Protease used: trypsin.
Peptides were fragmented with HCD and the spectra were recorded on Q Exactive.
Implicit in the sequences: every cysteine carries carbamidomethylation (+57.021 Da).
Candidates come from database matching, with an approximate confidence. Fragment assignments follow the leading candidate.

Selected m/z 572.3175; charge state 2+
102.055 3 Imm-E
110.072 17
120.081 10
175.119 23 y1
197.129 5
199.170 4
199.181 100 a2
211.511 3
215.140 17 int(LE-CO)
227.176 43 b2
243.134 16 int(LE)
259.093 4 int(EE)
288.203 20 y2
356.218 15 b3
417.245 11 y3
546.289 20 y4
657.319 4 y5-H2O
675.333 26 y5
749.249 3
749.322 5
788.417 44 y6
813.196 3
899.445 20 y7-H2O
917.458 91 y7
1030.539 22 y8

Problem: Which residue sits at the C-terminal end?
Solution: Arginine (R)

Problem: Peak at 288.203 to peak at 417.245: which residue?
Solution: Gap 129.042: glutamate (E), residue mass 129.043.

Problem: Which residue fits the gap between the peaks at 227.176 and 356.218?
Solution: Observed 129.042, residue mass 129.043, matched to glutamate (E).

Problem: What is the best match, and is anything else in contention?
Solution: ILELEEELR
Estimated probability: 99%

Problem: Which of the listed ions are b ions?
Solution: b2 and b3.